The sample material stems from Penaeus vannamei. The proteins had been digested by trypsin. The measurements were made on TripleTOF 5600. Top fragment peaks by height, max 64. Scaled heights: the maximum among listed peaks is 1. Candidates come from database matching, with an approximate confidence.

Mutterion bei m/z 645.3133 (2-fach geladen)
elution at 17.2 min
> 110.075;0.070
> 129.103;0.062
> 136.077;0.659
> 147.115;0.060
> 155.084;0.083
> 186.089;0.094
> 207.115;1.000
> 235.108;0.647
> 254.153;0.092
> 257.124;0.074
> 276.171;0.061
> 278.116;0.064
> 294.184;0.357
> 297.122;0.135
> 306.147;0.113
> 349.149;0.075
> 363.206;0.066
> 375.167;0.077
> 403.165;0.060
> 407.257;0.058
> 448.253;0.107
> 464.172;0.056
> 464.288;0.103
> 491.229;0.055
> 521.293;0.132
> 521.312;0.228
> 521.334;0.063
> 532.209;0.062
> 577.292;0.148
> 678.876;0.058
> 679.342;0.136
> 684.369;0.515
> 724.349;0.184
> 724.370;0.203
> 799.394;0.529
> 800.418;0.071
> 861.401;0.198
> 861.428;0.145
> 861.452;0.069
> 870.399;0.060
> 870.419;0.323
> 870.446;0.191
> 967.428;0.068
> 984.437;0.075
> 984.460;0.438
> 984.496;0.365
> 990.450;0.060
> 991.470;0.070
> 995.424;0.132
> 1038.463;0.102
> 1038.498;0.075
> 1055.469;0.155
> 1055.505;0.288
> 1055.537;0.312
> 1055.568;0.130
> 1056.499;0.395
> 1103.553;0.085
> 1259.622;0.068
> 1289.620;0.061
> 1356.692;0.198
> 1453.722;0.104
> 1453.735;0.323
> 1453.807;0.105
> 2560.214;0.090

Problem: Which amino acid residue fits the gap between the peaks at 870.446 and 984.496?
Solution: The spacing comes out at 114.050. That corresponds to asparagine (N), residue mass 114.043.

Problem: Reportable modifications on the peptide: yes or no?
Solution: No modifications to list.

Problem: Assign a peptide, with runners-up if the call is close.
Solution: AYANADYGGIFK
Conf.: 90%

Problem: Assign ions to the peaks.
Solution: a2 at 207.115, imm(Y) at 136.077, b2 at 235.108, y7 at 799.394, y6 at 684.369, y9 at 984.496, y2 at 294.184, y10 at 1055.505, y5 at 521.312, y8 at 870.446, b3 at 306.147, y4 at 464.288, AN internal at 186.089, y10-NH3 at 1038.498, ANA internal at 257.124, YGG internal at 278.116, y1-H2O at 129.103, p at 1289.620, y1 at 147.115, b4-NH3 at 403.165, y3 at 407.257, b5 at 491.229
Looks chimeric with: QADPHGKYDLPPGVLEHFETATR, 4+, precursor 645.32. Ions: y2 at 276.171, y4 at 448.253, y6 at 724.370, y7 at 861.428, y9 at 1103.553, y12 at 1356.692